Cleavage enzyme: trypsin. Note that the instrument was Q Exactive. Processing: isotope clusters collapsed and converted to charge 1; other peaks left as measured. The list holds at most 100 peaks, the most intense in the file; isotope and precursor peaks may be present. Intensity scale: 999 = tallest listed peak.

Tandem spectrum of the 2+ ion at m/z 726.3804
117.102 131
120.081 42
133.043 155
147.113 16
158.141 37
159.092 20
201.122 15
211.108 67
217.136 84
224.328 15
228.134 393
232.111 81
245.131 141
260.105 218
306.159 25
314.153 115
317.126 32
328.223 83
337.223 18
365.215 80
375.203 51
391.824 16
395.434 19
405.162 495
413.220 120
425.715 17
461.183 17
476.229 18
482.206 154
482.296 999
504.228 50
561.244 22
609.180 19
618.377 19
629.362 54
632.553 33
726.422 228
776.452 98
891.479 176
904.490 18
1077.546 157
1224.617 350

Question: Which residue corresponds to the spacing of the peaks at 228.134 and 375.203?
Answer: A residue mass of 147.068, that of phenylalanine (F), matches the observed gap of 147.069.

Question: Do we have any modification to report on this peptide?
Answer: No modifications to list.

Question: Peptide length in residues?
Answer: A total of 13 residues.

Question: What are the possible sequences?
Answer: VQFWDSATGTLVK
Confidence: 99%

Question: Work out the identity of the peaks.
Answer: imm. F (120.081), y1 (147.113), imm. W (159.092), b2-NH3 (211.108), b2 (228.134), b3 (375.203), y6 (618.377), y8 (776.452), y9 (891.479), y10 (1077.546), y11 (1224.617)

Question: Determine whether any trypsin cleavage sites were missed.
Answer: No site was missed.

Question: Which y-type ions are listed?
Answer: y1, y6, y8, y9, y10 and y11.

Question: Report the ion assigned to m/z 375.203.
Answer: The ion b3 gives the peak at m/z 375.203; it corresponds to the first 3 residues (VQF), charge 1+.

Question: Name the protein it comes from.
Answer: U3 small nucleolar RNA-associated protein 4 homolog (UTP4, Q969X6), residues 218 to 230.